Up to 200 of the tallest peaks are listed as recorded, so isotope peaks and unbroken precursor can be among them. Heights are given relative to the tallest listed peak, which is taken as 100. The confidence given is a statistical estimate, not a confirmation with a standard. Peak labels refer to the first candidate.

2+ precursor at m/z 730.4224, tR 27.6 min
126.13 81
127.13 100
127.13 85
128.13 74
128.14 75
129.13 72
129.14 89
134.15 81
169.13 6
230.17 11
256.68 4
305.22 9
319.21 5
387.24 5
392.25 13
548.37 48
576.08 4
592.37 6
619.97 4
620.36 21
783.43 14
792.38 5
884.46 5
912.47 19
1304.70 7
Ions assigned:
548.37 y_2+
392.25 b_1+
620.36 b_3+
783.43 b_4+
912.47 b_5+
592.37 a_3+
305.22 tag ion
126.13 reporter
127.13 reporter
127.13 reporter
128.13 reporter
128.14 reporter
129.13 reporter
129.14 reporter
134.15 reporter
Peptide candidates:
1) [TMTpro]-SLDYEPK[TMTpro] (confidence 0.95)
Modified residues: a TMTpro tag on the N-terminus and a TMTpro tag on K7; Formula: C54[13C]14H108N10[15N]4O20; Matched intensity: 93%; Bonds covered: 4 of 6; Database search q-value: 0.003; From protein: Zinc finger with KRAB and SCAN domains 5 (Zkscan5, F6SSC9); Position in protein: 82-88; Organism: Mus musculus

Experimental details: The biological material was derived from Mus musculus. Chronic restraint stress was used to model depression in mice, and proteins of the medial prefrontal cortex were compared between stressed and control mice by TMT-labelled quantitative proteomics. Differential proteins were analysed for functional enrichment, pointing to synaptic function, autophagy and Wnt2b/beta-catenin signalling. Sample details: material: medial prefrontal cortex. The digestion used trypsin. Acquired on Orbitrap Fusion Lumos.